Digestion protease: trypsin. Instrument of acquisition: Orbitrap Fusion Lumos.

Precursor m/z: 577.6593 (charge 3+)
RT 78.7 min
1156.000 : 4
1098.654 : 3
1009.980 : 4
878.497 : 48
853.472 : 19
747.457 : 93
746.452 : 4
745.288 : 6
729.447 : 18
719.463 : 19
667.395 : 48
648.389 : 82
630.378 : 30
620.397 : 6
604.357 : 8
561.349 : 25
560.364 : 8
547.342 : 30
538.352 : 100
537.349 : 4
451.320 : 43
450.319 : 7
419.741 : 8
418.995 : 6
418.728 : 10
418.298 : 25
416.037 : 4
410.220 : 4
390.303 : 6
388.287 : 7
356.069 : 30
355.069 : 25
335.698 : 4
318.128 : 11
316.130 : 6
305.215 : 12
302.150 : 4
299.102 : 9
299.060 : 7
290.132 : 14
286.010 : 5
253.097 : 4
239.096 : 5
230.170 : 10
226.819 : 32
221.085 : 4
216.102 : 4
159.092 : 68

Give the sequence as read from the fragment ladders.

The 3+ precursor at m/z 577.6593 corresponds to a neutral mass of 1729.956 Da.

y series | from C-terminus | start H2O + H+ (19.018):
y1 451.320: +432.302 = K(+304.21)
y2 538.352: +87.032 = S
y3 667.395: +129.043 = E
y4 853.472: +186.077 = W
Remaining mass between the last y ion and MH+: 877.49 = unidentified residues

Reading the b ions from the N-terminus, with a proton (1.007) as the start:
b1 418.298: +417.291 = L/I with the terminal +304.21
b2 547.342: +129.044 = E
b3 648.389: +101.047 = T
b4 747.457: +99.068 = V
b5 878.497: +131.040 = M

Peptide match (tmtpro)-LETVMWESK(tmtpro); calc. mass 1729.957 Da. The ladders do not distinguish L from I.

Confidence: 99%
Fragment annotation:
  451.320 y1
  538.352 y2
  667.395 y3
  853.472 y4
  418.298 b1
  547.342 b2
  648.389 b3
  747.457 b4
  878.497 b5
  418.728 y4-NH3++
  630.378 b3-H2O
  729.447 b4-H2O
  390.303 a1
  620.397 a3
  719.463 a4
  290.132 internal MW-CO
  316.130 internal WE
  318.128 internal MW
  159.092 W immonium
  305.215 intact tag